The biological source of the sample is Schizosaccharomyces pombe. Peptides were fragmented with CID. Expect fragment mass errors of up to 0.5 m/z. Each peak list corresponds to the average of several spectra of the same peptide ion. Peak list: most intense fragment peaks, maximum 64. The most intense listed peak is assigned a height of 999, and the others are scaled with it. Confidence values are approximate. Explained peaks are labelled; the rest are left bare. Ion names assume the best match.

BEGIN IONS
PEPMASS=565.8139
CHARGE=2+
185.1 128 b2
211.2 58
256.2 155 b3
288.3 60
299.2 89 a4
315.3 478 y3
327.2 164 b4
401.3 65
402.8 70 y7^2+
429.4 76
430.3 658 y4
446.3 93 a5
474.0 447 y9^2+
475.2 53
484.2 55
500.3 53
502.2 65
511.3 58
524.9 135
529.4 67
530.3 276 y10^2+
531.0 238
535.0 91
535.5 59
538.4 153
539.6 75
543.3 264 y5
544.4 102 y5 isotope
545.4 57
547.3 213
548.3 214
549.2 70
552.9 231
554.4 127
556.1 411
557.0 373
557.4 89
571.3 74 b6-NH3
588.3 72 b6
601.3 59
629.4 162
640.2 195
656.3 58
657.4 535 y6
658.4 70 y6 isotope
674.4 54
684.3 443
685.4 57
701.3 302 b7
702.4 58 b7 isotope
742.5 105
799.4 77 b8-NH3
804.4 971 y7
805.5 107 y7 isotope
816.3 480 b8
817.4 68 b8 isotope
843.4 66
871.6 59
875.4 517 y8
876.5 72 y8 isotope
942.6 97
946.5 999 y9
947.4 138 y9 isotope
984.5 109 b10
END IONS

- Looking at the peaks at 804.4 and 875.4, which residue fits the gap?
  That is a gap of 71.0, so it matches alanine (A) (residue mass 71.0).

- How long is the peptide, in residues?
  The peptide is 11 residues long.

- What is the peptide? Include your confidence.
  1) ALAAFNLDPAK - 99%